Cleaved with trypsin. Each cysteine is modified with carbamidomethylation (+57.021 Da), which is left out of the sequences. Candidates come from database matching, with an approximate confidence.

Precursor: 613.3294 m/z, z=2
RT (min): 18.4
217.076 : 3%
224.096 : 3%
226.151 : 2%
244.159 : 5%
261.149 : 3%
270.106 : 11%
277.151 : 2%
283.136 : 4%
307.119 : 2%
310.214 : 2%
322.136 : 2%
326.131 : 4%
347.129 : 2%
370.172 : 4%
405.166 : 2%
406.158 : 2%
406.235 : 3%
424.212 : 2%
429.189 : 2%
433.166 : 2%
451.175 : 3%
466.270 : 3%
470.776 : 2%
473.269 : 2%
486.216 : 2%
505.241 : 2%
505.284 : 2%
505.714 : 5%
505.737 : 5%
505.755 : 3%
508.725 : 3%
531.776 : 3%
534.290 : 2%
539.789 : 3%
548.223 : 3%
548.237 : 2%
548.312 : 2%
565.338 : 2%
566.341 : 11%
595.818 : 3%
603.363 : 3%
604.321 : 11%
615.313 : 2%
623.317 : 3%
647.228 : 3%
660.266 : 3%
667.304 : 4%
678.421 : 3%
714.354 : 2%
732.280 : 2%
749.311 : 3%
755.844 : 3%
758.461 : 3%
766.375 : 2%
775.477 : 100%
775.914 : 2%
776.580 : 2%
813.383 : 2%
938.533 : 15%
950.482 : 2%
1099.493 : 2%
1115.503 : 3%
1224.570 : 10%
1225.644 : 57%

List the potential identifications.
ESAYPLVYKR
Posterior probability: 99%
Not ruled out: -

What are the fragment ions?
b3-H2O	270.106
int SAY	322.136
b4-H2O	433.166
b4	451.175
y3	466.270
int YPLV	473.269
y8++	505.284
b5	548.223
y4-NH3	548.312
y4	565.338
precursor-H2O++	604.321
y5	678.421
y6	775.477
y7	938.533
precursor	1225.644

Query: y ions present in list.
y3, y4, y5, y6, y7 and y8.

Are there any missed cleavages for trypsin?
Missed cleavages: 1; C-terminal to K9.

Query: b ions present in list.
b4 and b5.